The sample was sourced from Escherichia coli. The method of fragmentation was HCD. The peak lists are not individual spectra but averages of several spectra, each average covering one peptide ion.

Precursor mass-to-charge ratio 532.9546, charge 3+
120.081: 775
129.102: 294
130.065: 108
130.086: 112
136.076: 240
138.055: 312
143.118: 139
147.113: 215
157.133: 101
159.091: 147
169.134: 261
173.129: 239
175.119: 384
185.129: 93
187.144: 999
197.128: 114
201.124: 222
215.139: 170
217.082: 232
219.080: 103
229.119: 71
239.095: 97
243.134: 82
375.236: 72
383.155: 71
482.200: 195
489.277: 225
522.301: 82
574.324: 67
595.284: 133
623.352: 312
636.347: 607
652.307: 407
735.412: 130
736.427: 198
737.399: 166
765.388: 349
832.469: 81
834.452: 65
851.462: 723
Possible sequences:
1) [+27.9949]-GGTTHLGLPVFNTVR	0.70
2) GGTT[+27.9949]HLGLPVFNTVR	0.15
3) GGT[+27.9949]THLGLPVFNTVR	0.15
Marked peaks (best match): 175.12 -> y(1) +R; 375.24 -> y(3) +TV; 489.28 -> y(4) +N; 636.35 -> y(5) +F; 735.41 -> y(6) +V; 832.47 -> y(7) +P; 482.20 -> b(5); 595.28 -> b(6) +L; 652.31 -> b(7) +G; 765.39 -> b(8) +L; 737.40 -> a(8); 120.08 -> immonium F